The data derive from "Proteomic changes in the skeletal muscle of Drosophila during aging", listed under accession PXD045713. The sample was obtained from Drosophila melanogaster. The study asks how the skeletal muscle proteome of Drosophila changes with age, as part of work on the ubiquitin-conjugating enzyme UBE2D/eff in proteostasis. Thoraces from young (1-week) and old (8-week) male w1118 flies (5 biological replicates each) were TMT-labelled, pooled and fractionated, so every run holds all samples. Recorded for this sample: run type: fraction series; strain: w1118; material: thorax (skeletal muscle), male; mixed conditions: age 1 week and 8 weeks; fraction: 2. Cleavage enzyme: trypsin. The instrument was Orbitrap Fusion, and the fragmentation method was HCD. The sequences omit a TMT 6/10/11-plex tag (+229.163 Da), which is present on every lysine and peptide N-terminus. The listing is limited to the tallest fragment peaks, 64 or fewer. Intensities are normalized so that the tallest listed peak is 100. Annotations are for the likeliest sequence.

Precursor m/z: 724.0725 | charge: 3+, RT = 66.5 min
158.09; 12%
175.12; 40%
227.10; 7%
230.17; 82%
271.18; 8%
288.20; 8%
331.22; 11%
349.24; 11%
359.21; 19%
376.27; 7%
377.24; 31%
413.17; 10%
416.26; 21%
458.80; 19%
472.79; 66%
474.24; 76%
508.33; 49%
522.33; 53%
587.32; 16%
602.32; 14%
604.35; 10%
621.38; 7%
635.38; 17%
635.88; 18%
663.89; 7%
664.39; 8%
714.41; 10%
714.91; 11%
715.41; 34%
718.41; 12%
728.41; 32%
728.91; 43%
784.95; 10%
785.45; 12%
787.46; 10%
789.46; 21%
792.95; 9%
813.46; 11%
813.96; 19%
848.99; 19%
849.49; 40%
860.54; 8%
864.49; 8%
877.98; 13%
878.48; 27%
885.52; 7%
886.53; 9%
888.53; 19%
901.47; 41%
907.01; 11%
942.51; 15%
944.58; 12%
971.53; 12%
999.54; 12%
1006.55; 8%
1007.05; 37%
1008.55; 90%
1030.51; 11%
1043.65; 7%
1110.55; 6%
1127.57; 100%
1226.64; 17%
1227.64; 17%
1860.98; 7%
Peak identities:
ion	m/z
y1-NH3	158.09
y1	175.12
int(PE)	227.10
tag ion	230.17
y2-NH3	271.18
y2	288.20
a1	331.22
b1	359.21
int(PEGE)	413.17
y3	416.26
b4²⁺	472.79
b2	474.24
b5²⁺	522.33
b3	587.32
y5	602.32
b7²⁺	635.38
b7²⁺ 13C	635.88
b8²⁺	663.89
b8²⁺ 13C	664.39
y6	715.41
p-NH3³⁺	718.41
b9²⁺	728.41
b9²⁺ 13C	728.91
b10²⁺	784.95
b10²⁺ 13C	785.45
b11²⁺	813.46
b11²⁺ 13C	813.96
y13²⁺	848.99
b12²⁺	877.98
b12²⁺ 13C	878.48
y8	901.47
b4	944.58
y9	1030.51
b5	1043.65
y10-NH3	1110.55
y10	1127.57
y11	1226.64
y11 13C	1227.64
Match: EDLKVPEGELGEQLR
Confidence: 99%
PTMs: only the fixed ones | Calculated monoisotopic mass: 2169.2047 Da | Error: -4.2 ppm | Explained intensity: 66% | Bonds covered: 14 of 14 | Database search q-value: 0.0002 | Source protein: Eukaryotic translation initiation factor 5A (eEF5, Q9GU68) | Position in protein: 112-126 | Order taken from the database: none